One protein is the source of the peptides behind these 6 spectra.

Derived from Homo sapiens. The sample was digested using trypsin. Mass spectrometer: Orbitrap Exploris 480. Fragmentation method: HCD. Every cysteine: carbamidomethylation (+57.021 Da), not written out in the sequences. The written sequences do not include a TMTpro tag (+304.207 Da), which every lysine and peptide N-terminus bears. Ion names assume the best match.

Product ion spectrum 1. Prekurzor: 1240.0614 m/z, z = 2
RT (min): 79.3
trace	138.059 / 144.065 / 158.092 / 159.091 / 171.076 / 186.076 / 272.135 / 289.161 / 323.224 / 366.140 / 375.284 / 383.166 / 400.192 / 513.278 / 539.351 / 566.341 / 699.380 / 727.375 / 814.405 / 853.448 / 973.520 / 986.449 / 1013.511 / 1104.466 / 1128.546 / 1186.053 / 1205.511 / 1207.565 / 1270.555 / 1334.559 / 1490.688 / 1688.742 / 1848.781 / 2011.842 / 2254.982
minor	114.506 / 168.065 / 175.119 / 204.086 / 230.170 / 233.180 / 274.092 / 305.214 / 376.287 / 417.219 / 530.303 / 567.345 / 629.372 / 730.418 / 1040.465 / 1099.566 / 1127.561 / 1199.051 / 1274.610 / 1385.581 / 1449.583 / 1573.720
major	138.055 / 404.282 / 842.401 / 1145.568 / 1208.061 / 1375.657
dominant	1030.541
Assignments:
- 158.092: y1-NH3
- 159.091: imm. W
- 175.119: y1
- 272.135: y2-NH3
- 289.161: y2
- 305.214: tag ion
- 376.287: a1
- 400.192: y3-NH3
- 404.282: b1
- 417.219: y3
- 513.278: y4-NH3
- 530.303: y4
- 539.351: a2
- 567.345: b2
- 629.372: y5
- 699.380: a3
- 727.375: b3
- 730.418: y6
- 814.405: a4
- 842.401: b4
- 973.520: y8
- 1013.511: y9-NH3
- 1030.541: y9
- 1040.465: b6-CH4SO
- 1104.466: b6
- 1127.561: y10-H2O
- 1128.546: y10-NH3
- 1145.568: y10
- 1205.511: b7
- 1208.061: prec-CH4SO^2
- 1270.555: b8-CH4SO
- 1274.610: y11
- 1334.559: b8
- 1375.657: y12
- 1385.581: b9-CH4SO
- 1449.583: b9
- 1490.688: y13
- 1573.720: y14-CH4SO
- 1688.742: y15-CH4SO
- 1848.781: y16-CH4SO
- 2011.842: y17-CH4SO
Best candidate: VYCDM[Oxidation]N[Deamidated]TEN[Deamidated]GGWTVIQNR 0.99

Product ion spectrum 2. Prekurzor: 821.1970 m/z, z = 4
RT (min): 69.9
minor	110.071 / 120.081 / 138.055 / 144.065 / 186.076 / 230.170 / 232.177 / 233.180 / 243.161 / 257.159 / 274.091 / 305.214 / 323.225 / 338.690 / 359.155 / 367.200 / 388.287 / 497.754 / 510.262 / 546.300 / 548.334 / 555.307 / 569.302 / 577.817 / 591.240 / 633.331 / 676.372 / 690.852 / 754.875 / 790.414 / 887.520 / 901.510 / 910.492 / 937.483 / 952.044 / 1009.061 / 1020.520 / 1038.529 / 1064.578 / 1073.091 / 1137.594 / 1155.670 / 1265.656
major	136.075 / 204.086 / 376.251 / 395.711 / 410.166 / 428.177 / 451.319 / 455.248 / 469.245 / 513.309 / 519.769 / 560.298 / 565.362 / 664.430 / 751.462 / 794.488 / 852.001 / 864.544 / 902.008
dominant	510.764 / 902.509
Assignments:
- 110.071: imm. H
- 120.081: imm. F
- 136.075: imm. Y
- 257.159: b2^2
- 305.214: tag ion
- 338.690: b3^2
- 367.200: b4^2
- 376.251: b1
- 395.711: b5^2
- 451.319: y1
- 469.245: b6^2
- 510.764: b7-H2O^2
- 513.309: b2
- 519.769: b7^2
- 548.334: y2-NH3
- 560.298: b8-H2O^2
- 565.362: y2
- 569.302: b8^2
- 633.331: b9^2
- 664.430: y3
- 676.372: b3
- 751.462: y4
- 754.875: b11^2
- 790.414: b5
- 794.488: y8^2
- 852.001: y9^2
- 864.544: y5
- 887.520: y10^2
- 937.483: b6
- 952.044: y11^2
- 1009.061: y12^2
- 1020.520: b7-H2O
- 1038.529: b7
- 1064.578: y13-NH3^2
- 1073.091: y13^2
- 1137.594: b8
- 1155.670: y7
- 1265.656: b9
Best candidate: AHYGGFTVQNEAN[Deamidated]KYQISVNK 0.99

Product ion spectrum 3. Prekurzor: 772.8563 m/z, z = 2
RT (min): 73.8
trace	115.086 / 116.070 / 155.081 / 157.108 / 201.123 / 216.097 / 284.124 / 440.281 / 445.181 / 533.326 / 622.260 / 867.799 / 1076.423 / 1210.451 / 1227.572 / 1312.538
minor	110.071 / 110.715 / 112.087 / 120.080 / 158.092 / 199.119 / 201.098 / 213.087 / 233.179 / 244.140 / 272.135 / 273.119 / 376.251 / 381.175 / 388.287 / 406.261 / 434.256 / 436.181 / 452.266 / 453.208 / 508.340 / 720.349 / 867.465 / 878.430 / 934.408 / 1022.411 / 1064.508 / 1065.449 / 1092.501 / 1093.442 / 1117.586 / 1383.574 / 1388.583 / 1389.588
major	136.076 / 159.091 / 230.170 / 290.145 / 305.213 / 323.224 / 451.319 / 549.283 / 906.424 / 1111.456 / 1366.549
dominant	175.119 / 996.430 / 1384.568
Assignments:
- 112.087: imm. R-NH3
- 136.076: imm. Y
- 157.108: y1-H2O
- 158.092: y1-NH3
- 159.091: imm. W
- 175.119: y1
- 272.135: y2-H2O
- 273.119: y2-NH3
- 290.145: y2
- 305.213: tag ion
- 406.261: a1
- 434.256: b1
- 436.181: y3-NH3
- 453.208: y3
- 549.283: b2
- 622.260: y4-NH3
- 720.349: b5
- 878.430: a6
- 906.424: b6
- 996.430: y8
- 1064.508: a7
- 1092.501: b7
- 1093.442: y9-H2O
- 1111.456: y9
Best candidate: EDGGGWWYN[Deamidated]R 0.99

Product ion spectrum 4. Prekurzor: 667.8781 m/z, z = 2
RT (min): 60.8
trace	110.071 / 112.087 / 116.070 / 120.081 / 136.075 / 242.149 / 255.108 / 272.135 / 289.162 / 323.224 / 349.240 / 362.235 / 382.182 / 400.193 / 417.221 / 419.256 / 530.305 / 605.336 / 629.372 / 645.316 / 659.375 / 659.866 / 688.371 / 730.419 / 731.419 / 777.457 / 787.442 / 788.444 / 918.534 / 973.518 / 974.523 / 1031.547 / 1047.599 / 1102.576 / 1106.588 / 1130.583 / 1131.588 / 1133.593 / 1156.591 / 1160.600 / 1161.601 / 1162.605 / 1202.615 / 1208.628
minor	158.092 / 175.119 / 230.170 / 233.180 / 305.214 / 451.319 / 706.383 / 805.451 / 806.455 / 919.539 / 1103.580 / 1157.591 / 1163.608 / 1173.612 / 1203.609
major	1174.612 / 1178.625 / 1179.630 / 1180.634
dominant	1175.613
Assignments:
- 112.087: imm. R-NH3
- 158.092: y1-NH3
- 175.119: y1
- 272.135: y2-NH3
- 289.162: y2
- 305.214: tag ion
- 362.235: b1
- 400.193: y3-NH3
- 417.221: y3
- 419.256: b2
- 530.305: y4
- 605.336: b3
- 629.372: y5
- 688.371: b4-H2O
- 706.383: b4
- 730.419: y6
- 777.457: a5
- 787.442: b5-H2O
- 805.451: b5
- 918.534: b6
- 973.518: y8
Best candidate: GGWTVIQNR 0.99

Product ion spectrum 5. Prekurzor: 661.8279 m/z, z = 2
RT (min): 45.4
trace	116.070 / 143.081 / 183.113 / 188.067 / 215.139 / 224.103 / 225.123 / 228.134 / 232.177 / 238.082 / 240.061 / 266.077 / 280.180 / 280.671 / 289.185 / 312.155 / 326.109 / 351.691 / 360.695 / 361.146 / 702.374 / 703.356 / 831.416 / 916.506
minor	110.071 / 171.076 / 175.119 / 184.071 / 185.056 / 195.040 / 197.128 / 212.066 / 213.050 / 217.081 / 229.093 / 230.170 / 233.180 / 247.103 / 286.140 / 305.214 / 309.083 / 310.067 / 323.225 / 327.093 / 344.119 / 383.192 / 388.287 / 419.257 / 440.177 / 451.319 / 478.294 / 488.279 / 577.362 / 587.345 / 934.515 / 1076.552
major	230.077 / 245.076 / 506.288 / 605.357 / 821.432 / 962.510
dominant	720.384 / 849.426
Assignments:
- 217.081: int(DE-CO)
- 228.134: int(LN)
- 229.093: y2-H2O
- 230.077: y2-NH3
- 245.076: int(DE)
- 247.103: y2
- 305.214: tag ion
- 344.119: y3-NH3
- 361.146: y3
- 419.257: b1
- 478.294: a2
- 488.279: b2-H2O
- 506.288: b2
- 577.362: a3
- 587.345: b3-H2O
- 605.357: b3
- 702.374: b4-H2O
- 703.356: b4-NH3
- 720.384: b4
- 821.432: a5
- 831.416: b5-H2O
- 849.426: b5
- 934.515: a6
- 962.510: b6
- 1076.552: b7
Best candidate: NSVDELNNN 0.99

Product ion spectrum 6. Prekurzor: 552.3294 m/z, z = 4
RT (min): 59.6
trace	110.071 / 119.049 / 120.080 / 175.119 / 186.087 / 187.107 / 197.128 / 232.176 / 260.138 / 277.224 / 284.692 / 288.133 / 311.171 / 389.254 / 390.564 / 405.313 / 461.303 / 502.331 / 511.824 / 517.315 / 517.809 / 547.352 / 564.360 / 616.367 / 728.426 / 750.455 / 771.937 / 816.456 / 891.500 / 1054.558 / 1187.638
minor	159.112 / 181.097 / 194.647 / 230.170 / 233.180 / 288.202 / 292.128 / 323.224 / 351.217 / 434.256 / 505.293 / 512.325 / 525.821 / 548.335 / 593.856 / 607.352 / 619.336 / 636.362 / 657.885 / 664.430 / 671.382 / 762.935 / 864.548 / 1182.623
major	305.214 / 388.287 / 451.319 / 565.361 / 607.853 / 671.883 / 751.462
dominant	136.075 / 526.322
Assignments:
- 136.075: imm. Y
- 159.112: int(SV-CO)
- 186.087: int(AN)
- 187.107: int(SV)
- 292.128: int(YQ)
- 305.214: tag ion
- 434.256: b1
- 451.319: y1
- 505.293: b2
- 517.315: b4-H2O^2
- 517.809: b4-NH3^2
- 526.322: b4^2
- 547.352: y2-H2O
- 548.335: y2-NH3
- 565.361: y2
- 607.853: b5^2
- 619.336: b3
- 664.430: y3
- 671.883: b6^2
- 728.426: b7^2
- 751.462: y4
- 762.935: b8-H2O^2
- 771.937: b8^2
- 864.548: y5
Best candidate: EANKYQISVNK 0.99

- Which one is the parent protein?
  Fibrinogen beta chain (FGB, P02675).

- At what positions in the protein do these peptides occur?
  NSVDELNNN (125-133), VYCDMNTENGGWTVIQNR (268-285), GGWTVIQNR (277-285), AHYGGFTVQNEANKYQISVNK (354-374), EANKYQISVNK (364-374), EDGGGWWYNR (427-436).

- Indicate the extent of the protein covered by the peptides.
  58 of 491 residues, which is 12%.